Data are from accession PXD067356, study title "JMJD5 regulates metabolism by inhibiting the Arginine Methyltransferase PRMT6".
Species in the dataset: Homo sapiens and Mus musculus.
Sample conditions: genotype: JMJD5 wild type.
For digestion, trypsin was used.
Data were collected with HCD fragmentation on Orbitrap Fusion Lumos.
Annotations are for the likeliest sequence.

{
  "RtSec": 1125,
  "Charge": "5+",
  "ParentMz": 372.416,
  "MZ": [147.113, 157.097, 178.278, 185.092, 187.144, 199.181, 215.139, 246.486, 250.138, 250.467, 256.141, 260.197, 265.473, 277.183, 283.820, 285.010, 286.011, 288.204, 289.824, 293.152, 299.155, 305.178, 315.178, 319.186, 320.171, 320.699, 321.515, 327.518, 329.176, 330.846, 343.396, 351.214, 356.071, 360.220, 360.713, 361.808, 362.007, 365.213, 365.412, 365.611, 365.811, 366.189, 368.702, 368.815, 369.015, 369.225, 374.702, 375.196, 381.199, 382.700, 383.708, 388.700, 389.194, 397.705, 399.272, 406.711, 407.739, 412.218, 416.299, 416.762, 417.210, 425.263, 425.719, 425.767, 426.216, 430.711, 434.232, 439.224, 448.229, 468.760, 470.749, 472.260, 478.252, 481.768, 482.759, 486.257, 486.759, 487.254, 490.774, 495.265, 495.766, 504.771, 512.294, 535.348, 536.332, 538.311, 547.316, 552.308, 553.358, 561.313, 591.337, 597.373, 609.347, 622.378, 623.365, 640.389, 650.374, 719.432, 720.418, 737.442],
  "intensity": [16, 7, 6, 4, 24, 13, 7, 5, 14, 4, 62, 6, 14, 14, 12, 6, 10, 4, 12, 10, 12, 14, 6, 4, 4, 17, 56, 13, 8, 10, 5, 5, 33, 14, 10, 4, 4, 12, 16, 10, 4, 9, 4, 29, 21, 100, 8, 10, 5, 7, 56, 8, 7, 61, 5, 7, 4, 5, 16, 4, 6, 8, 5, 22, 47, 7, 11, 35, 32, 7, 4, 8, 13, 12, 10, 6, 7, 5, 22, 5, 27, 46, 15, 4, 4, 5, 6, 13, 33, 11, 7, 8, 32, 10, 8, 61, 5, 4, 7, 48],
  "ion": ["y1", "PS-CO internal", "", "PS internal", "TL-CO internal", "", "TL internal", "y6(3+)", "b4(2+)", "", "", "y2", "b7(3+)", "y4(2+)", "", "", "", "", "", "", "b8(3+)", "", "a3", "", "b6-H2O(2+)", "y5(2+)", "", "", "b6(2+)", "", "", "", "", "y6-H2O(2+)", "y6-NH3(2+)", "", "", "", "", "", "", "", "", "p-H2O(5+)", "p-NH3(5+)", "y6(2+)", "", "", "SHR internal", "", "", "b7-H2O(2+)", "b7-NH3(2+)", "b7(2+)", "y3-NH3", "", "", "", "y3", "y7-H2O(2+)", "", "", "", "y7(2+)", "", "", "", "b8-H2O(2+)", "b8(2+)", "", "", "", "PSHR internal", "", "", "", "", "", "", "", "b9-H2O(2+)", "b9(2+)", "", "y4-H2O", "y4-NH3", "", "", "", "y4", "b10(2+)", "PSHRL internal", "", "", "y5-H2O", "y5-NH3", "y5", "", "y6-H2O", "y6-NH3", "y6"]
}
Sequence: EGRRASHTLLPSHRLK (confidence 0.99)
Modified residues: none | Molecular formula: C79H136N30O22 | Monoisotopic mass: 1857.0445 Da | Explained intensity: 54% | Bonds covered: 11 of 15 | Protein: Apoptotic chromatin condensation inducer in the nucleus (ACIN1, Q9UKV3) | Organism: Homo sapiens | Neutral mass: 1857.044 Da | Order not shown by the fragments: E1-R4, A5-S6